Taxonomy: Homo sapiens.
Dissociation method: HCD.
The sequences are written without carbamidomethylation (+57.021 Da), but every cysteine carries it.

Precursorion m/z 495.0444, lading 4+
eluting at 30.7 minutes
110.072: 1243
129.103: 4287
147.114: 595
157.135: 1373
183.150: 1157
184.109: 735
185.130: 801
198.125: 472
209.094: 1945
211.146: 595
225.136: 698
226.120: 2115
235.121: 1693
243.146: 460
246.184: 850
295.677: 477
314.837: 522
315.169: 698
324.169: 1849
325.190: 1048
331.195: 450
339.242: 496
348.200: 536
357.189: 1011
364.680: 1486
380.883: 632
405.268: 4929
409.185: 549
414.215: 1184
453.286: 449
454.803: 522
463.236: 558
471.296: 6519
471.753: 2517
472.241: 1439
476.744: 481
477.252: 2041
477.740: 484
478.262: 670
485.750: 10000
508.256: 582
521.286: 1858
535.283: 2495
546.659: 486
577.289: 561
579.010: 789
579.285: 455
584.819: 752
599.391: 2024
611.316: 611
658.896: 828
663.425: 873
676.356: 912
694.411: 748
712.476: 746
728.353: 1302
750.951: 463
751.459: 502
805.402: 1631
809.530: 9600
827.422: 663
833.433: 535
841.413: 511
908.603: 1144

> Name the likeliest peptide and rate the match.
1. NKPHLAN[+0.9840]GHVVPIKPQVK	confident, 99%

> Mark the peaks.
y1 147.114; y2 246.184; y4 471.296; y5 599.391; y6 712.476; y7 809.530; y7^2 405.268; y8 908.603; y8^2 454.803; y12^2 658.896; y13^2 694.411; y14^2 750.951; y15^3 546.659; y16^3 579.010; b2 243.146; b5^2 295.677; b6^2 331.195; b8 833.433; b9^2 485.750; b9^3 324.169; b10^2 535.283; b10^3 357.189; b11^2 584.819; y1-H2O 129.103; y4-H2O 453.286; b2-H2O 225.136; b2-NH3 226.120; b9-H2O^2 476.744; int. LA-CO 157.135; int. PI-CO 183.150; int. LA 185.130; int. PI 211.146; int. PH 235.121; int. PQV 325.190; int. PIK 339.242; int. N[+0.9840]GHV 409.185; int. PIKPQV 663.425; immonium H 110.072; y14^2 isotope 751.459

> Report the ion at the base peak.
Ion b9^2 is the peak at m/z 485.750: the first 9 residues (NKPHLANGH), charge 2+.

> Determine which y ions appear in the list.
y1, y2, y4, y5, y6, y7, y8, y12, y13, y14, y15 and y16.

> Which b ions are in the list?
b2, b5, b6, b8, b9, b10 and b11.

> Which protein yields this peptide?
Mitotic interactor and substrate of PLK1 (MISP, Q8IVT2), residues 235 to 252.